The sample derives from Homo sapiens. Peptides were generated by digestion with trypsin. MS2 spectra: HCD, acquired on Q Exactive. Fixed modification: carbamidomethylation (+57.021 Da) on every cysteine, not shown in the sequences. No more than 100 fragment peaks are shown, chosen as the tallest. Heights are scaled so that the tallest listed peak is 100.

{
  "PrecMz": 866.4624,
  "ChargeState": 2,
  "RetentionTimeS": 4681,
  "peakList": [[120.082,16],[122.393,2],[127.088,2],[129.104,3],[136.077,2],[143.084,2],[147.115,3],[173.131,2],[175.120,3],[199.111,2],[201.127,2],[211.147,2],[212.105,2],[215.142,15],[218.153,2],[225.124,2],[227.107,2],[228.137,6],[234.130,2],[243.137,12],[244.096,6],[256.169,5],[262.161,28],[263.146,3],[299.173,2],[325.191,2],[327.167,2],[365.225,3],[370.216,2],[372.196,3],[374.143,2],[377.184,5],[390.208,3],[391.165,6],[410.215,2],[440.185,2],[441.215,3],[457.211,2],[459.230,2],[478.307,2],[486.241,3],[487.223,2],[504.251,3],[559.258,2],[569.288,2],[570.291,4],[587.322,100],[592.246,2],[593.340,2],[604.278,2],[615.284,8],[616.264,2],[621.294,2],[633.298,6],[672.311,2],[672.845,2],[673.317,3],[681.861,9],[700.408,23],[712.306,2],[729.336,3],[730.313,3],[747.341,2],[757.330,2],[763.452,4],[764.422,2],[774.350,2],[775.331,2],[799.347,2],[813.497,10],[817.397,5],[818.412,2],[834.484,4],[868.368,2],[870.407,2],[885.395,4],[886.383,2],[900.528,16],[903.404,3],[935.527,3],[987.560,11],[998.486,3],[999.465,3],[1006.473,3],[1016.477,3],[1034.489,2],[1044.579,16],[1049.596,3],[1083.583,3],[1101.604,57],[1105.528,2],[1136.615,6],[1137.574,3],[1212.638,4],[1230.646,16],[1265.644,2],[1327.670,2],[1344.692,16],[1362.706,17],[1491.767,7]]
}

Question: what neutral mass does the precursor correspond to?
Using (m/z − 1.00728) × 2, the mass is 1730.910 Da.

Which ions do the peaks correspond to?
1362.706 -> y13; 120.082 -> immonium F; 1344.692 -> y13-H2O; 681.861 -> y13²⁺; 1136.615 -> y11; 256.169 -> b3; 763.452 -> y7; 834.484 -> y8; 129.104 -> y1-H2O; 1049.596 -> y10; 365.225 -> y3; 147.115 -> y1; 935.527 -> y9; 370.216 -> b4; 143.084 -> b2; 1265.644 -> y12; 672.845 -> y13-H2O²⁺; 201.127 -> y2-NH3; 218.153 -> y2; 478.307 -> y4; 593.340 -> y5

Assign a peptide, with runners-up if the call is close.
AALNPESNTAGLDIFAK [99%]

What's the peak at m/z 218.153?
m/z 218.153 is labelled y2, which refers to the last 2 residues (AK), charge 1+.

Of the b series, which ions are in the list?
b2, b3 and b4.

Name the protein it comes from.
Chloride intracellular channel protein 1 (CLIC1, O00299), residues 97 to 113.